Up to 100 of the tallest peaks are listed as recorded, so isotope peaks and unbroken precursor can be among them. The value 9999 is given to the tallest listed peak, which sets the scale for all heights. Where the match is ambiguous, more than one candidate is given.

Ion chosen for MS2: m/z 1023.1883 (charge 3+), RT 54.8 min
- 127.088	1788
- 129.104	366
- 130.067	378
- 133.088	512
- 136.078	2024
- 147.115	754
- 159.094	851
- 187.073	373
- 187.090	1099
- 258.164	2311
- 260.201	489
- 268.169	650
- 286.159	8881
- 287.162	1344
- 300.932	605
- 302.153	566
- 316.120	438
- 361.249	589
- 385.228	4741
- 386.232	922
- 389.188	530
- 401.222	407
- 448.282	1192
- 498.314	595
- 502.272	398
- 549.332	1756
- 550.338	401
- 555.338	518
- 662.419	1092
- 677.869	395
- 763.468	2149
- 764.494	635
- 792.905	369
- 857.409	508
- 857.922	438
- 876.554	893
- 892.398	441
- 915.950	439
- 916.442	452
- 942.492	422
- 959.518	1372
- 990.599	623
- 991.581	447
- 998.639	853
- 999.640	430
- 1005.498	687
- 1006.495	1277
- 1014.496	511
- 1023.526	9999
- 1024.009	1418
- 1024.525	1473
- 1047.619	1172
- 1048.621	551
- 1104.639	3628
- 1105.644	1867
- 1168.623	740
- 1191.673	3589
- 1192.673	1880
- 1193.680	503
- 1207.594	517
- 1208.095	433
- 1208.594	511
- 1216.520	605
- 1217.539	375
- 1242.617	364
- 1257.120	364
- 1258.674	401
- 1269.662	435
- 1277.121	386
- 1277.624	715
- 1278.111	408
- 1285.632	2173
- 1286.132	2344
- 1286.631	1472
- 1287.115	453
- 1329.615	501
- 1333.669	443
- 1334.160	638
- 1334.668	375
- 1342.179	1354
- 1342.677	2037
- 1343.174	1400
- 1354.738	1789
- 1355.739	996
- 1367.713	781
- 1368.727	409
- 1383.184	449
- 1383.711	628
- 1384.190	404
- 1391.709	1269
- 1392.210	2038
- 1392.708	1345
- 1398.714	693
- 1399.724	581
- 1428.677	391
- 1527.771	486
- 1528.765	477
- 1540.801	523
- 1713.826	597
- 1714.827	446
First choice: VWVIGVDRDQTEEGEYSGGNLTLTSTLK, very high
Elemental formula: C133H211N35O48 | Theoretical neutral mass: 3066.5146 Da | Precursor error: +9.3 ppm | Cleavages seen: 24 of 27 | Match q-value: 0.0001 | Neutral mass: 3066.543 Da | Order not fixed by the main ion series: V1-W2, D7-D9
Ion assignments: y(1)-H2O (129.104), imm Y (136.078), y(1) (147.115), imm W (159.094), internal-EG (187.073), a(2) (258.164), y(2) (260.201), b(2) (286.159), b(2) iso1 (287.162), internal-EEG (316.120), y(3) (361.249), b(3) (385.228), b(3) iso1 (386.232), y(4) (448.282), b(4) (498.314), y(5) (549.332), y(5) iso1 (550.338), b(5) (555.338), y(6) (662.419), y(13)++ (677.869), y(7) (763.468), b(14)++ (792.905), b(15)++ (857.409), y(8) (876.554), y(9) (990.599), y(19)-H2O++ (1005.498), y(19)++ (1014.496), y(10) (1047.619), y(10) iso1 (1048.621), y(11) (1104.639), y(11) iso1 (1105.644), b(10) (1168.623), y(12) (1191.673), y(12) iso1 (1192.673), y(12) iso2 (1193.680), y(22)++ (1207.594), y(22)++ iso1 (1208.095), y(22)++ iso2 (1208.594), y(23)++ (1257.120), b(11) (1269.662), y(24)++ (1285.632), y(24)++ iso1 (1286.132), y(24)++ iso2 (1286.631), y(25)-NH3++ (1333.669), y(25)-NH3++ iso1 (1334.160), y(25)-NH3++ iso2 (1334.668), y(25)++ (1342.179), y(25)++ iso1 (1342.677), y(25)++ iso2 (1343.174), y(13) (1354.738), y(13) iso1 (1355.739), y(26)-NH3++ (1383.184), y(26)++ (1391.709), y(26)++ iso1 (1392.210), y(26)++ iso2 (1392.708), b(12) (1398.714), b(12) iso1 (1399.724), b(13) (1527.771), b(13) iso1 (1528.765), y(15) (1540.801), b(15) (1713.826), b(15) iso1 (1714.827)

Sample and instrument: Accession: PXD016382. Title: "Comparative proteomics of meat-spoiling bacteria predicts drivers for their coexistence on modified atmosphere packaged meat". Peptides were produced with trypsin as the protease. The fragmentation method was HCD, and the measurements were made on Q Exactive HF-X.